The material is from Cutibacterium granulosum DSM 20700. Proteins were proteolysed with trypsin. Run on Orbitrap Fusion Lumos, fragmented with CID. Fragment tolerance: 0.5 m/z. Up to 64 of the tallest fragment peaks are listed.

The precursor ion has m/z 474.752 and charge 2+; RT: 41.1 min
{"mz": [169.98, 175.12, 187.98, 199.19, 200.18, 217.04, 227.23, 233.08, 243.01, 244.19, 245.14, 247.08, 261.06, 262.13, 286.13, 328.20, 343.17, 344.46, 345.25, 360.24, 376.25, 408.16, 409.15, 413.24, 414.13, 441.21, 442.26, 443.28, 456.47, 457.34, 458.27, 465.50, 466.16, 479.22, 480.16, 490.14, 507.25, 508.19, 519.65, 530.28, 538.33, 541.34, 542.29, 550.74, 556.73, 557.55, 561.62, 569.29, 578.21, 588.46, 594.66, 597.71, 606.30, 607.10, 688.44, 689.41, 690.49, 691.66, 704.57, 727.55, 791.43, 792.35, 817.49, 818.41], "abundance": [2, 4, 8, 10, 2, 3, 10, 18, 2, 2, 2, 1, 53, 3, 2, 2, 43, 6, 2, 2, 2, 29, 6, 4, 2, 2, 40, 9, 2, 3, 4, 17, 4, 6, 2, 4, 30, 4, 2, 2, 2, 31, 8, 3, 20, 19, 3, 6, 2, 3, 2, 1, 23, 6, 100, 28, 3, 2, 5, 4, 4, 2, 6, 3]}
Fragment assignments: 175.12 -> y1+; 233.08 -> a2+; 243.01 -> b2-H2O+; 261.06 -> b2+; 343.17 -> y3+; 408.16 -> b3+; 409.15 -> b3+ iso1; 442.26 -> y4+; 443.28 -> y4+ iso1; 479.22 -> a4+; 507.25 -> b4+; 508.19 -> b4+ iso1; 541.34 -> y5+; 542.29 -> y5+ iso1; 606.30 -> b5+; 607.10 -> b5+ iso1; 688.44 -> y6+; 689.41 -> y6+ iso1; 817.49 -> y7+; 818.41 -> y7+ iso1
Top candidate: MEFVVPAR
Est. probability: 99%
Other candidates: n/a
Modified residues: none; Theoretical neutral mass: 947.4899 Da; Bond coverage: 6 of 7; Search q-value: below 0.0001; Protein match: Large ribosomal subunit assembly factor BipA (bipA, U1FAX6); Location: 453-460; Taxon: Cutibacterium granulosum; Order taken from the database: P6-A7